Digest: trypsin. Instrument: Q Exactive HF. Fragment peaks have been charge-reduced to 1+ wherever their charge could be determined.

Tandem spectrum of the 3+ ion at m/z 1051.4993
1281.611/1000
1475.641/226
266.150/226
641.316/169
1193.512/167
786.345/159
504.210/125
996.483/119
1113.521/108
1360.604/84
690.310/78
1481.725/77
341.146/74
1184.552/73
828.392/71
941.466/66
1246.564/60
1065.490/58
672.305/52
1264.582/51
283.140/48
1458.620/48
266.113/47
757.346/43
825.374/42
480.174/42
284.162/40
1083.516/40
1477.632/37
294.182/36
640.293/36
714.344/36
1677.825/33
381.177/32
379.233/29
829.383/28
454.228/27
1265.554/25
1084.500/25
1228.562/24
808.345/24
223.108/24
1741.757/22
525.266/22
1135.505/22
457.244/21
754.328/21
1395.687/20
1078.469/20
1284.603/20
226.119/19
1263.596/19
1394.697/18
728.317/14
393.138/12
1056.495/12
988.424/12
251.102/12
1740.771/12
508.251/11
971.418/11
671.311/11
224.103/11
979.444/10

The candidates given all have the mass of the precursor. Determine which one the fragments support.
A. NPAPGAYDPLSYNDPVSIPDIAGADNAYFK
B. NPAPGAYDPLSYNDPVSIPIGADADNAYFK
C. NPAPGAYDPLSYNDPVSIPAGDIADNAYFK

(C)
Compare the matched b and y ions: 19 for A, 19 for B and 22 for C.

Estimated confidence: firm
Ions assigned:
mz,ion
294.182,y2
457.244,y3
757.346,y6
828.392,y7
941.466,y8
1056.495,y9
1113.521,y10
1184.552,y11
1281.611,y12
641.316,y12++
1394.697,y13
1481.725,y14
1677.825,y16
283.140,b3
508.251,b6
671.311,b7
786.345,b8
996.483,b10
1083.516,b11
1246.564,b12
1360.604,b13
1475.641,b14
1263.596,y12-H2O
1264.582,y12-NH3
266.113,b3-NH3
979.444,b10-NH3
1065.490,b11-H2O
1228.562,b12-H2O
1458.620,b14-NH3
1740.771,b17-H2O
1741.757,b17-NH3
223.108,internal-SY-CO
226.119,internal-APG
251.102,internal-SY
266.150,internal-PAP
284.162,internal-PVS
341.146,internal-PAGD
393.138,internal-YND
454.228,internal-PAGDI
480.174,internal-SYND
504.210,internal-PGAYD
525.266,internal-PAGDIA
690.310,internal-PLSYND